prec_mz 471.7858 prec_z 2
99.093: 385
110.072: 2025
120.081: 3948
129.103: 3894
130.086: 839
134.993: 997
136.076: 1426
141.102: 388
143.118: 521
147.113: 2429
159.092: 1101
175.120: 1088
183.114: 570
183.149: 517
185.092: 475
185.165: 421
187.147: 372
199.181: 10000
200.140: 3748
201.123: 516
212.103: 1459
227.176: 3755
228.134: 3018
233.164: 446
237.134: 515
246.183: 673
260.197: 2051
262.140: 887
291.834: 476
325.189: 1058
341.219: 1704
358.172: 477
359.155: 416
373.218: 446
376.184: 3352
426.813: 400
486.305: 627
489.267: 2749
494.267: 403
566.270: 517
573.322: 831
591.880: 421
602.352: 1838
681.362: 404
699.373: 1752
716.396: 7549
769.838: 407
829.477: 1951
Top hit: IINLINDK (confidence 75%) / LLNLLNDK (confidence 20%)
Peak annotations for the first candidate: y1-18 129.103, y1-17 130.086, y1 147.113, a2 199.181, int(IN-28) 200.140, b2 227.176, int(IN) 228.134, y2 262.140, b3 341.219, y3-18 358.172, y3-17 359.155, y3 376.184, y4 489.267, y5 602.352, y6-17 699.373, y6 716.396, y7 829.477

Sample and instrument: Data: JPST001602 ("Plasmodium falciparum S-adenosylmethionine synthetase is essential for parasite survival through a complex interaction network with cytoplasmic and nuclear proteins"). Proteins were subjected to digestion with trypsin. Fragmentation method: HCD.